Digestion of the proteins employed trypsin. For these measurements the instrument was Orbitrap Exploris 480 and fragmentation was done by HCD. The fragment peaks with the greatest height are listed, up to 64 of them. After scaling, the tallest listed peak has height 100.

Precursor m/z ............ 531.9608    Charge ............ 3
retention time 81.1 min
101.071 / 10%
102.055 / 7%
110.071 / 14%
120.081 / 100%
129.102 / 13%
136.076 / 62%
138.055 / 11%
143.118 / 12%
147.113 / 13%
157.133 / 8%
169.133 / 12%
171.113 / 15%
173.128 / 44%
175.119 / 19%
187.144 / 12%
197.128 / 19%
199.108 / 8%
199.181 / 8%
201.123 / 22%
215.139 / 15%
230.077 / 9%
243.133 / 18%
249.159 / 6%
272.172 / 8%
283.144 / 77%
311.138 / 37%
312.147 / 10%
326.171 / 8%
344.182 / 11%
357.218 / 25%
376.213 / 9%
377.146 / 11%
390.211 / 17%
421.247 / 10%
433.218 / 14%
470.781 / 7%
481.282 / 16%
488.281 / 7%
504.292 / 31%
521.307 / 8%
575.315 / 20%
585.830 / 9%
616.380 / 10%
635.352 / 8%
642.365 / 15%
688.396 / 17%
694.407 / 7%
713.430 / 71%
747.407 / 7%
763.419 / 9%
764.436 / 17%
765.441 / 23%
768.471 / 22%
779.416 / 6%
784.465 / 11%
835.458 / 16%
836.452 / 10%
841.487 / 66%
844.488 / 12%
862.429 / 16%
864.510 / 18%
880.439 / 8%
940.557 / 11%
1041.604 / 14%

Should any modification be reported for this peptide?
No, none.

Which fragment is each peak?
102.055 -> immonium E | 120.081 -> immonium F | 136.076 -> immonium Y | 173.128 -> int(TV-CO) | 175.119 -> y1 | 201.123 -> int(TV) | 215.139 -> int(LE-CO) | 243.133 -> int(LE) | 283.144 -> a2 | 311.138 -> b2 | 326.171 -> int(LET-H2O) | 344.182 -> int(LET) | 357.218 -> y6^2 | 421.247 -> y8^2 | 470.781 -> y9^2 | 521.307 -> y10^2 | 585.830 -> y11^2 | 616.380 -> y5 | 642.365 -> y12^2 | 713.430 -> y6 | 784.465 -> y7 | 841.487 -> y8 | 940.557 -> y9 | 1041.604 -> y10

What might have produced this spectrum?
FYLETVGAPAELKR (confident, 99%)

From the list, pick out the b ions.
b2.

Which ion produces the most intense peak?
The peak at m/z 120.081 belongs to immonium F, i.e. the immonium ion of phenylalanine.

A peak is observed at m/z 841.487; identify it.
That's y8 at m/z 841.487, in other words the last 8 residues (GAPAELKR), charge 1+.

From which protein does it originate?
Xanthine dehydrogenase (xdhA, Q1MDB9, Rhizobium johnstonii), residues 470 to 483; the same sequence is also encoded elsewhere (other genes: 11).